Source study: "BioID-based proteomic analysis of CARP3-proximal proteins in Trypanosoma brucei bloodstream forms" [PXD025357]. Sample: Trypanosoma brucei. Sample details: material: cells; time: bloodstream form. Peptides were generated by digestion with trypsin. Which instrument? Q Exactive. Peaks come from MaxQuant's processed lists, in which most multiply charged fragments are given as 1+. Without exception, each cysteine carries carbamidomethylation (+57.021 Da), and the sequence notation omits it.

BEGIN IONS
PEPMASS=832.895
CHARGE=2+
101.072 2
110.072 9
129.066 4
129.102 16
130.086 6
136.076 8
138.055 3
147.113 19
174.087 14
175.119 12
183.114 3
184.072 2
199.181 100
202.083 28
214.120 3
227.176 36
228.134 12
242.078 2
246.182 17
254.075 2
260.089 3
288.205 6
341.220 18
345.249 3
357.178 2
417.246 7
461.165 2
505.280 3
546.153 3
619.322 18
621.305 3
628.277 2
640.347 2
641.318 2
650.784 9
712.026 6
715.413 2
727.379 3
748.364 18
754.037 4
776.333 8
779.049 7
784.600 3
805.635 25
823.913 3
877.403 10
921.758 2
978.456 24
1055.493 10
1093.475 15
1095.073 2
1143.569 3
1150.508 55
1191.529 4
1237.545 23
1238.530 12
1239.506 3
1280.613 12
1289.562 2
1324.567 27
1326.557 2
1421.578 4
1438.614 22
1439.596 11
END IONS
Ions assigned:
- y1-H2O, 129.102
- y1-NH3, 130.086
- y1, 147.113
- internal NS-CO, 174.087
- internal NS-H2O, 184.072
- a2, 199.181
- internal NS, 202.083
- b2, 227.176
- internal IN, 228.134
- internal SGD-H2O, 242.078
- y2, 246.182
- internal SGD, 260.089
- b3, 341.220
- y3, 345.249
- y4, 505.280
- y5, 619.322
- y6, 748.364
- y7, 877.403
- y8, 978.456
- y9, 1093.475
- y10, 1150.508
- y11, 1237.545
- y12, 1324.567
- y13-NH3, 1421.578
- y13, 1438.614
Leading candidate: LINSSGDTEENCVVK
Chance of being right: 99%
Modifications: only the fixed ones
Molecular formula: C67H113N19O28S
Calculated mass: 1663.7723 Da
Bonds covered: 13 of 14
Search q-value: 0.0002
Species: Trypanosoma brucei
Observed mass: 1663.775 Da
Residues whose order the peaks leave open: none